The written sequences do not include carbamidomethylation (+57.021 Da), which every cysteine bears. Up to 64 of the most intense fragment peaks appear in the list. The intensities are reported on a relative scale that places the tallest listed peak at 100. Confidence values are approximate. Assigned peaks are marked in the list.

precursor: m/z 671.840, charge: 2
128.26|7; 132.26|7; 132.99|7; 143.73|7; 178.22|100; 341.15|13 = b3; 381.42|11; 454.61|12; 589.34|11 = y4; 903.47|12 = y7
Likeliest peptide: [-17.0265]-QTQVNEATK[+114.0429]AR (confidence 0.90)
PTMs: cyclisation to pyroglutamate on the N-terminus and a diglycine remnant of ubiquitin on K9; Molecular formula: C54H91N19O21; Calculated monoisotopic mass: 1341.6637 Da; Matched intensity: 19%; Bond coverage: 3 of 10; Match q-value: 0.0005; Protein: U4/U6 small nuclear ribonucleoprotein Prp31 (PRPF31, Q8WWY3); Precursor neutral mass: 1341.665 Da

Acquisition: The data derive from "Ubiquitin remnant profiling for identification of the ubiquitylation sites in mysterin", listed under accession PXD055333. This one is from Homo sapiens. HEK293T lysates trypsin-digested; K-ε-GG ubiquitin remnant peptides enriched (PTMScan kit); EASY-nLC 1200 C18 120-min gradient; Orbitrap Fusion Lumos DDA, HCD 30%. Experimental condition: strain: HEK293T; material: cells; genotype: mysterin wild type overexpression; extract: K-ε-GG ubiquitin remnant peptide enrichment. Peptides were produced with trypsin as the protease. MS instrument: Orbitrap Fusion Lumos | fragmentation: HCD.